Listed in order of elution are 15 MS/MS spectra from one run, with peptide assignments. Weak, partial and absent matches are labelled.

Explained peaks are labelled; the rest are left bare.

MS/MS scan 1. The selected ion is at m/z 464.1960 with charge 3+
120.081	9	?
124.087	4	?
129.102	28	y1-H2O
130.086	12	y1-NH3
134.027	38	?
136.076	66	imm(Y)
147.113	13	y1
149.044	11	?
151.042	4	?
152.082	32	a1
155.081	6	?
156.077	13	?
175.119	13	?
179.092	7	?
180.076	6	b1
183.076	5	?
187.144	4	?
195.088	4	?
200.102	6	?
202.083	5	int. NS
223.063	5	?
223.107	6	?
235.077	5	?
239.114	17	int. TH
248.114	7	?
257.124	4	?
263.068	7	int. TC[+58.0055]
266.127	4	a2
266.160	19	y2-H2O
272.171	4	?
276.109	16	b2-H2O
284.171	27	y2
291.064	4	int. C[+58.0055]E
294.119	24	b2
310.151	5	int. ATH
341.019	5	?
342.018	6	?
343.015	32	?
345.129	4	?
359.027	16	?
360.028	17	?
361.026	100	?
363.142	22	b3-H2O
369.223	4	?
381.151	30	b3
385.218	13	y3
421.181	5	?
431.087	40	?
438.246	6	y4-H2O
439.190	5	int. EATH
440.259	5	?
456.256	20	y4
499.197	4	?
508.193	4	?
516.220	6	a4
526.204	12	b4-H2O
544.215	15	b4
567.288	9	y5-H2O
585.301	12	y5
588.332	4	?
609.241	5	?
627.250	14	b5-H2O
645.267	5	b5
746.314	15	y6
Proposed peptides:
- [+42.0106]-HNSYTC[+58.0055]EATHK, probability 0.40

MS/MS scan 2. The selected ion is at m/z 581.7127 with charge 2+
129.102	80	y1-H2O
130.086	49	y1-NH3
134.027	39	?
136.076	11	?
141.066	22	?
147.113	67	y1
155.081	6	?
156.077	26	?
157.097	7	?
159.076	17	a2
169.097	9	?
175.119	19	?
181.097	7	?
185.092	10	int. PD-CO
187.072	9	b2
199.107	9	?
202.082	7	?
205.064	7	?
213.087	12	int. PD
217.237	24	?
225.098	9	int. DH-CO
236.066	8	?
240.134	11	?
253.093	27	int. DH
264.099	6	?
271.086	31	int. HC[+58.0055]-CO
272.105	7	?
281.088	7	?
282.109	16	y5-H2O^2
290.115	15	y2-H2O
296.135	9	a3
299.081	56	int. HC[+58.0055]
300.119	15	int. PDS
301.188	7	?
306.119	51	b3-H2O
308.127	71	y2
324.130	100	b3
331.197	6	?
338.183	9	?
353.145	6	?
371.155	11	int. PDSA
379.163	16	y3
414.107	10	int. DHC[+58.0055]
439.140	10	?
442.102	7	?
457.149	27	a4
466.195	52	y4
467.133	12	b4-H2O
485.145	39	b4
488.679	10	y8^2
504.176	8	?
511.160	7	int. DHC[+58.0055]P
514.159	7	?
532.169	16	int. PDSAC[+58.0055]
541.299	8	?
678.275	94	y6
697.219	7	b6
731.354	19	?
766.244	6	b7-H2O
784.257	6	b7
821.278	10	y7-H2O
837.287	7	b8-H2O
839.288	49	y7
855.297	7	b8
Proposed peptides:
- ADHC[+58.0055]PDSAC[+58.0055]K, probability 0.90
Source protein: Catenin alpha-1 (Ctnna1, P26231); Species: Mus musculus

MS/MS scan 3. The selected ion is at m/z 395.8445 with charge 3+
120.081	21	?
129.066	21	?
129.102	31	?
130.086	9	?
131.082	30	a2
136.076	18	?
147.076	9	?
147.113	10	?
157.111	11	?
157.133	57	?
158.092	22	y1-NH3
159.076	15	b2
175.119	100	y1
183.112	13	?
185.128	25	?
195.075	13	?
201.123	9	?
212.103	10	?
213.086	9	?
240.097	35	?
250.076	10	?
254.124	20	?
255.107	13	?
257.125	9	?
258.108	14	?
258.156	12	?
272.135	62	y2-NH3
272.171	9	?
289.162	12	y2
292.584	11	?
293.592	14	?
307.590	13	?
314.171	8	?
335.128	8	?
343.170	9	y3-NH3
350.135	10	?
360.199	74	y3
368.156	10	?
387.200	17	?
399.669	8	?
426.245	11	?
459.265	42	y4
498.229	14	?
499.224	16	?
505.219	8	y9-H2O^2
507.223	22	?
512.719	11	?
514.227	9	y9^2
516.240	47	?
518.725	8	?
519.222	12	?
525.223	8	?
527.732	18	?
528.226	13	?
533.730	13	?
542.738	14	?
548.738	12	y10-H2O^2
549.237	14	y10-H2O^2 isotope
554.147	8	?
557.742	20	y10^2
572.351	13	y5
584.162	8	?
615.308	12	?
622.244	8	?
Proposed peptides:
- ASSNESLVANR with a calcium ion in place of two protons (+37.947 Da) (unlocalised), probability 0.90
Source protein: Lamina-associated polypeptide 2, isoforms beta/delta/epsilon/gamma (Tmpo, Q61029); Species: Mus musculus

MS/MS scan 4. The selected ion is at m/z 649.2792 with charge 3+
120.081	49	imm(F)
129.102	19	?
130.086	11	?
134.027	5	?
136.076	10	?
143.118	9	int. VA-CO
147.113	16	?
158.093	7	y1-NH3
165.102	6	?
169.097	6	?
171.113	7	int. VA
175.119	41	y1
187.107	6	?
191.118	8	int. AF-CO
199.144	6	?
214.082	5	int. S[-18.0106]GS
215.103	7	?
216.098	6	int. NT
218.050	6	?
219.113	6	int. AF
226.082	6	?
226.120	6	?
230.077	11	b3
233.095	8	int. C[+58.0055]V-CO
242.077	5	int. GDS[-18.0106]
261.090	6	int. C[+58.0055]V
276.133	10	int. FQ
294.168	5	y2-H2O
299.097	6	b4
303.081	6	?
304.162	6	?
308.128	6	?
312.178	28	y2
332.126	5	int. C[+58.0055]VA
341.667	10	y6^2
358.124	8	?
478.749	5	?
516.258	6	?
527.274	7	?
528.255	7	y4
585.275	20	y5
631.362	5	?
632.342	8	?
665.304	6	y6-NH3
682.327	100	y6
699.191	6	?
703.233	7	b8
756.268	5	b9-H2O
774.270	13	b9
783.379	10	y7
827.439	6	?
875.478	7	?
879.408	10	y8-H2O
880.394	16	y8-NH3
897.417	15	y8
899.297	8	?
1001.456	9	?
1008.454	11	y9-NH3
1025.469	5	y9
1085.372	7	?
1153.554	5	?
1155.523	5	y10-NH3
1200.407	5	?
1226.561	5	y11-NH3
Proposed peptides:
- GGDS[-18.0106]GSC[+58.0055]VAFQNTPGSEHR, probability 0.15
- GGDSGS[-18.0106]C[+58.0055]VAFQNTPGSEHR, probability 0.15
The doubt is over which residue is modified.

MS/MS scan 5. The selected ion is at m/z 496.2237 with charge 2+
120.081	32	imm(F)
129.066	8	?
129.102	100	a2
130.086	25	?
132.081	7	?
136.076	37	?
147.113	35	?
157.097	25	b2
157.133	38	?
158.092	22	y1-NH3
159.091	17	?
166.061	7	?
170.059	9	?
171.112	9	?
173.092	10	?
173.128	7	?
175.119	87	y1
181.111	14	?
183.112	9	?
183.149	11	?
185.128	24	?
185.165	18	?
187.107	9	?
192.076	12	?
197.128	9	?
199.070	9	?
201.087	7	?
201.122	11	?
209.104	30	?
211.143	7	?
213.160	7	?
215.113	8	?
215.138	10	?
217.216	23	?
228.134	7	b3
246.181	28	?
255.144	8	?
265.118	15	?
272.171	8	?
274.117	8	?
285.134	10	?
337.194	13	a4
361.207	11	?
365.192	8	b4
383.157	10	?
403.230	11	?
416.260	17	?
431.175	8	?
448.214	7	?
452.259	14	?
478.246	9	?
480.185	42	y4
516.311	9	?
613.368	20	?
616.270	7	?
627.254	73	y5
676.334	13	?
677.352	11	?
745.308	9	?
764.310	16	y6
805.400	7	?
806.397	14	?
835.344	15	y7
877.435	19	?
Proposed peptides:
- GVAHFGSC[+58.0055]R, probability 0.70

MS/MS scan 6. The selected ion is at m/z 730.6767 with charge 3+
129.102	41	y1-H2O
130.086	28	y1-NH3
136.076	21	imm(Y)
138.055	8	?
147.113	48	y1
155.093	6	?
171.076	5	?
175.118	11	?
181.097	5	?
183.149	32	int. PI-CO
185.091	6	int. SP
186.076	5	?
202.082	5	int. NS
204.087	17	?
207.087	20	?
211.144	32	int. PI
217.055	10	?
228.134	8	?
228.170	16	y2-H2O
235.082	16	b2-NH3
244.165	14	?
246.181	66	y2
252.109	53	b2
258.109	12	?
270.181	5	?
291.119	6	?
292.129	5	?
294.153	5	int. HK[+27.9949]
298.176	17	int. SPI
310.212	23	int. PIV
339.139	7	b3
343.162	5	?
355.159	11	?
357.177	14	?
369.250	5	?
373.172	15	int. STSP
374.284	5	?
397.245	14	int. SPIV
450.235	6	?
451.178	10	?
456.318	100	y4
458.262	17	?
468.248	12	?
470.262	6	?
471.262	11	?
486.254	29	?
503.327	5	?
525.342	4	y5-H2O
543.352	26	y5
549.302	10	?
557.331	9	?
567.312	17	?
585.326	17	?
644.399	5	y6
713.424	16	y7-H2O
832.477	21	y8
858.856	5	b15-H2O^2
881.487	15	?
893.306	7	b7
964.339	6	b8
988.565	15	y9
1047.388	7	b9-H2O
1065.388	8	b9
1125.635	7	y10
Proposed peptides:
- HNSYTC[+58.0055]EATHK[+27.9949]TSTSPIVK, probability 0.40

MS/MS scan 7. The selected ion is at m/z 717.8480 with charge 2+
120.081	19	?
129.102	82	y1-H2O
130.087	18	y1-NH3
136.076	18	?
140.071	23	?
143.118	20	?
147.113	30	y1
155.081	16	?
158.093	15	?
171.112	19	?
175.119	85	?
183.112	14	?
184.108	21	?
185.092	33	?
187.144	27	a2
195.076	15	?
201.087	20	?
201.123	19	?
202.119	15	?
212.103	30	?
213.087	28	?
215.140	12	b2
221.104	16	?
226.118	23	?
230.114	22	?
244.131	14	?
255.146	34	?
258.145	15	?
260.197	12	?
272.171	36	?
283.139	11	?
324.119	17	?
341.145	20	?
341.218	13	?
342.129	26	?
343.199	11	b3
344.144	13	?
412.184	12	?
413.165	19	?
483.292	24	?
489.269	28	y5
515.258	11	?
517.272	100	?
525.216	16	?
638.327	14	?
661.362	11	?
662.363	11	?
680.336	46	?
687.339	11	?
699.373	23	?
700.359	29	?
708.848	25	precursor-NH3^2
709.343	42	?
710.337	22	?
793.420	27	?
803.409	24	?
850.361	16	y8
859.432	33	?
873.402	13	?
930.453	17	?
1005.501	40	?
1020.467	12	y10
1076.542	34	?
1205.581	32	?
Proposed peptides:
- TLQAAVAC[+58.0055]EPSASK at M+1, probability 0.55

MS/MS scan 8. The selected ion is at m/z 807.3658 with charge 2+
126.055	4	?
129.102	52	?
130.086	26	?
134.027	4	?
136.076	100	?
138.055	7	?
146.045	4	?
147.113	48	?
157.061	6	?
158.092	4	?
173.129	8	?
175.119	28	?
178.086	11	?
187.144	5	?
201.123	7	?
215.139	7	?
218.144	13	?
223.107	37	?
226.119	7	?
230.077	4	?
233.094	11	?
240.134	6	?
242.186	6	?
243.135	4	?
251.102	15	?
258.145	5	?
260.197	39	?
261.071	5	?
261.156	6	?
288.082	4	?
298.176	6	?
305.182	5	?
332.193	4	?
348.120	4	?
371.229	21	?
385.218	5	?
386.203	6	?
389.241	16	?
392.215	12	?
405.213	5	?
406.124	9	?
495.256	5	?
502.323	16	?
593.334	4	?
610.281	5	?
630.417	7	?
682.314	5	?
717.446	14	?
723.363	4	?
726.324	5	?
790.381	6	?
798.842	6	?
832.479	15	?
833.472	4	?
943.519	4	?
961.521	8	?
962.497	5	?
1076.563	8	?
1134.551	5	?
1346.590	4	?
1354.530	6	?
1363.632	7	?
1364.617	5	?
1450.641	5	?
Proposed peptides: none found

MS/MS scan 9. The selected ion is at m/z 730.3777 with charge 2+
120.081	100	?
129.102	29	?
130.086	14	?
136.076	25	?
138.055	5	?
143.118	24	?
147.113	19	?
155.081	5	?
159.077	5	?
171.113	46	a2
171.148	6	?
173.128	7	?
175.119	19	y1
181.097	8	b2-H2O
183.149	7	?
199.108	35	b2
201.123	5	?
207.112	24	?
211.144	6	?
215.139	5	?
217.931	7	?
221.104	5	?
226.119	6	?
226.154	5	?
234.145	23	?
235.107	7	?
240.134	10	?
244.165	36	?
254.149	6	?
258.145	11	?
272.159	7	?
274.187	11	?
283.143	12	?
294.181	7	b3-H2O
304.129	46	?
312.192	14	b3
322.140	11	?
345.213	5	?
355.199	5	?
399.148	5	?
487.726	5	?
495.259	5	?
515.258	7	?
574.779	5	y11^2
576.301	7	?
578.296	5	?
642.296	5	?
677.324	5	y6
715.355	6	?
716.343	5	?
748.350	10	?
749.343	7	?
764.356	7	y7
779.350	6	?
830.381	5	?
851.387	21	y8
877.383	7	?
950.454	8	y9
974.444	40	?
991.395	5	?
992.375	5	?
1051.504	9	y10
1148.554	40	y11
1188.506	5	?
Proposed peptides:
- TPLPTVSSSAENTR, probability 0.99
Modified residues: none; Chemical formula: C60H102N18O24; Matched intensity: 26%; Source protein: Lamina-associated polypeptide 2, isoforms alpha/zeta (Tmpo, Q61033); Species: Mus musculus; Order taken from the database: T1-P2, S9-T13

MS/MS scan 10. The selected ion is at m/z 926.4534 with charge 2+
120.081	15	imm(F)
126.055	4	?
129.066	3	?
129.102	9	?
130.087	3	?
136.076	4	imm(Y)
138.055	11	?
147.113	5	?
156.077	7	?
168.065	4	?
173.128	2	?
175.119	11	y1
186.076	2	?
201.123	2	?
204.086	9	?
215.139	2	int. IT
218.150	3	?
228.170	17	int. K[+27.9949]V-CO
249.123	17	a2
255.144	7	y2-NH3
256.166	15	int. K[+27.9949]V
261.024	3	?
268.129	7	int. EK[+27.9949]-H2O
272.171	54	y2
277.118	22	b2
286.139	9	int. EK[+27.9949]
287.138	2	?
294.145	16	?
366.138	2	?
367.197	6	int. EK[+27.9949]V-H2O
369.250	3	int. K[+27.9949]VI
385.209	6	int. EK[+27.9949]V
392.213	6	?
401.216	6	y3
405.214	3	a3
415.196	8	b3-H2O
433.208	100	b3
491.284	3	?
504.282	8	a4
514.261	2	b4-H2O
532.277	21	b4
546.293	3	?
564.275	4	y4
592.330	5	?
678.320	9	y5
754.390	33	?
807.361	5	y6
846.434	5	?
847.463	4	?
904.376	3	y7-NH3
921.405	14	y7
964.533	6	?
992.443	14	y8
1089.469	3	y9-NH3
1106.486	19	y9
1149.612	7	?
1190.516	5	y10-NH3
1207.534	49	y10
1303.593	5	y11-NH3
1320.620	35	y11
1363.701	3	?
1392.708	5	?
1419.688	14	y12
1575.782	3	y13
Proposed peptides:
- FEK[+27.9949]VITNANENYEPR, probability 0.90
Modified residues: formylation on K3; Chemical formula: C81H122N22O28; Matched intensity: 76%; Order taken from the database: F1-E2

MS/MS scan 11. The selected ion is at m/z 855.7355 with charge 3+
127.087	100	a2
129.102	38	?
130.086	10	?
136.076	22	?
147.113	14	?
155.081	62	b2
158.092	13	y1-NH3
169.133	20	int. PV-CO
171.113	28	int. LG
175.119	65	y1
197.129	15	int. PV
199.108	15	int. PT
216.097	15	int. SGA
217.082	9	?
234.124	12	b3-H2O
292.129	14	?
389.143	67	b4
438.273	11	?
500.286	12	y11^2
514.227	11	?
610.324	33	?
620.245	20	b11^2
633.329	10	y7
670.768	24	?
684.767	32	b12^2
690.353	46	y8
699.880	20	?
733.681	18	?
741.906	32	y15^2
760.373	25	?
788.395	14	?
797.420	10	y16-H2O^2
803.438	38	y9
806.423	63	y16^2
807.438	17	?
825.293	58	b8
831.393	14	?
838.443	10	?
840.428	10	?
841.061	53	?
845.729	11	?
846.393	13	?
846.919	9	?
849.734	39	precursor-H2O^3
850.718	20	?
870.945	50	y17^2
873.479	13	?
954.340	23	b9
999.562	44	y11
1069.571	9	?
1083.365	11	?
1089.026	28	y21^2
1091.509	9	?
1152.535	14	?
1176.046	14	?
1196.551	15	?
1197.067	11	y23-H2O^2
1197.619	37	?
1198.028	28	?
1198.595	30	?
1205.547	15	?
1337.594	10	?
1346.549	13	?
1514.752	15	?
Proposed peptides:
- GPPDFSSDEEREPTPVLGSGASVGR plus a sodium ion in place of a proton (+21.982 Da), site not determined, probability 0.90
Source protein: Lamina-associated polypeptide 2, isoforms alpha/zeta (Tmpo, Q61033); Species: Mus musculus

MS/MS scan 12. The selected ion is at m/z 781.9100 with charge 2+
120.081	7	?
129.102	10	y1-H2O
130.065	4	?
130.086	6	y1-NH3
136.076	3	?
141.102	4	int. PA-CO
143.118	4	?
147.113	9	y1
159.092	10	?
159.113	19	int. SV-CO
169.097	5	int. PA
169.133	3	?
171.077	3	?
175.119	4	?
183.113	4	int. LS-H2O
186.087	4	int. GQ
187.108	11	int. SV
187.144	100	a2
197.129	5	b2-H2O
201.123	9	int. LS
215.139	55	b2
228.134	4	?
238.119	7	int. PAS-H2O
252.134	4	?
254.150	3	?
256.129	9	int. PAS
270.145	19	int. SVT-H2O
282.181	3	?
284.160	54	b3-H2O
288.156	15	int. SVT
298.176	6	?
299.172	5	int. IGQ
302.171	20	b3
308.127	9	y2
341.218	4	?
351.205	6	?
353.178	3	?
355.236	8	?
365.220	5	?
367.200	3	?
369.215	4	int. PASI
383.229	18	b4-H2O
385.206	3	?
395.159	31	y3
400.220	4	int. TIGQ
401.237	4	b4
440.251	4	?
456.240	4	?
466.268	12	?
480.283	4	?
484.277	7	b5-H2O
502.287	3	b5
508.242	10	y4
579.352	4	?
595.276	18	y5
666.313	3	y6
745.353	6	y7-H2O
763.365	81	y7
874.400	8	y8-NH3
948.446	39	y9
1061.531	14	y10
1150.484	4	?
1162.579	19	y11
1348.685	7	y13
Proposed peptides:
- TLSVTIGQPASISC[+58.0055]K, probability 0.90

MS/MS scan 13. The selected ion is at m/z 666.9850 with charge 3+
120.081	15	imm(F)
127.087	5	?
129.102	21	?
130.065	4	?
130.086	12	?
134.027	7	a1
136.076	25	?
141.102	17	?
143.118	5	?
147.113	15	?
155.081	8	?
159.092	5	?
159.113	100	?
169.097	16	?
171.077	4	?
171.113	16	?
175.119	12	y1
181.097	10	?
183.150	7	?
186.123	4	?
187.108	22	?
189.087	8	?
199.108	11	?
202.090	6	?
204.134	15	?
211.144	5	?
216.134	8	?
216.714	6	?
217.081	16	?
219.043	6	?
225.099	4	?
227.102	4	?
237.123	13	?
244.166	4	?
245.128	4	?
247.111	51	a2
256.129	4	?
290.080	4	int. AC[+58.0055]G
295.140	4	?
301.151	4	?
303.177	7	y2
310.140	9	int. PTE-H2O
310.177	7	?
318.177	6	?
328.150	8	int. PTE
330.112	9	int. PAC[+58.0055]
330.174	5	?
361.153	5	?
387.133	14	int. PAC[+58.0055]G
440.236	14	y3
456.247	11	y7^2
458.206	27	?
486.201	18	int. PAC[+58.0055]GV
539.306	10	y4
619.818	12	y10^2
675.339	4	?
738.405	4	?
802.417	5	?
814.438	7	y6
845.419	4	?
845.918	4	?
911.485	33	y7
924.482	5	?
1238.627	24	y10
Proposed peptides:
- C[+58.0055]IPAC[+58.0055]GVPTEPFQVHQR at M+1, probability 0.80

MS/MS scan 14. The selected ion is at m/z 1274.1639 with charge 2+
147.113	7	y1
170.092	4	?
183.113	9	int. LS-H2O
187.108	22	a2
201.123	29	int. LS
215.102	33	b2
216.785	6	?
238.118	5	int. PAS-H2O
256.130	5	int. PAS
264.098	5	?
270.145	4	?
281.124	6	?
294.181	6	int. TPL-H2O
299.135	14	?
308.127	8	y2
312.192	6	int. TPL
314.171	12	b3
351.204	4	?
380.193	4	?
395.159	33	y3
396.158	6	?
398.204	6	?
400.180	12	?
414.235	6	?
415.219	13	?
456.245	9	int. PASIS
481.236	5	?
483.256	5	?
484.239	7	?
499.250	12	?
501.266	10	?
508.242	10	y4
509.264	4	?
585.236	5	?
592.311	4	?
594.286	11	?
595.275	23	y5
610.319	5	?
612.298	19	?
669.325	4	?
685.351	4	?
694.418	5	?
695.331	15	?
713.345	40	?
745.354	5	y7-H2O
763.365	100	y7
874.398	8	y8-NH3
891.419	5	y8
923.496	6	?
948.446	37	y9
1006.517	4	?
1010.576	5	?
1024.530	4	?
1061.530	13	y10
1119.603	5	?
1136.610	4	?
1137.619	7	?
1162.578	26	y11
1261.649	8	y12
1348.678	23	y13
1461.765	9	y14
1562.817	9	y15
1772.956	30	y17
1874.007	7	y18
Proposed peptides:
- DVVMTQTPLTLSVTIGQPASISC[+58.0055]K, probability 0.90

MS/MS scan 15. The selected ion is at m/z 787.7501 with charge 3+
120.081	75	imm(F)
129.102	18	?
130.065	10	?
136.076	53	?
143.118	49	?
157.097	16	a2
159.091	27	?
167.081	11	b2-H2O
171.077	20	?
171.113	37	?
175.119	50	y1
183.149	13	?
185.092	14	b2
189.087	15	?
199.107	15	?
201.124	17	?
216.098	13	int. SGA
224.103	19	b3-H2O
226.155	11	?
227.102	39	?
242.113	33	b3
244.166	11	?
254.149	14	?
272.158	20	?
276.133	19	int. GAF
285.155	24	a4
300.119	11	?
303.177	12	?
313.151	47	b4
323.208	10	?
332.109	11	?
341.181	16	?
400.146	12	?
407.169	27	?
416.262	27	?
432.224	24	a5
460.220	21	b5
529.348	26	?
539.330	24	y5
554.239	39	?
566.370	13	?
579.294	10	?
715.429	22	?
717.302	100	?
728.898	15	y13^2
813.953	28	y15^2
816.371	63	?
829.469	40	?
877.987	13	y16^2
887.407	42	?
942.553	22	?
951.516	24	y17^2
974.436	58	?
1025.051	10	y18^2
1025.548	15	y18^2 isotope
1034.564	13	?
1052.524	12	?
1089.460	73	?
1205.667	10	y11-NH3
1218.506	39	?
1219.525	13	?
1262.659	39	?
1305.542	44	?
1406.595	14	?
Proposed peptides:
- PSGAFFQGISFPEISTRPPLGR, probability 0.90
Modified residues: none; Chemical formula: C109H165N29O30; Matched intensity: 30%; Source protein: Lamina-associated polypeptide 2, isoforms alpha/zeta (Tmpo, Q61033); Species: Mus musculus; Order taken from the database: P1-S2, G8-I9, S10-R17, P18-G21

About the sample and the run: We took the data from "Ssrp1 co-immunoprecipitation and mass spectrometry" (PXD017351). In terms of species, the sample is from Mus musculus. The study asks how the histone H2A/H2B chaperone FACT silences endogenous retroviruses in mouse embryonic stem cells. To find Ssrp1 interaction partners, HA-tagged Ssrp1 was immunoprecipitated from mouse embryonic stem cells and compared with cells expressing the HA tag alone. Sample details: strain: E14 embryonic stem cells; material: cells; treatment: control: 3HA tag only (empty pCAG-3HA); extract: anti-HA immunoprecipitation. The protease here was trypsin. Instrument used: Q Exactive. Fragmentation used: HCD.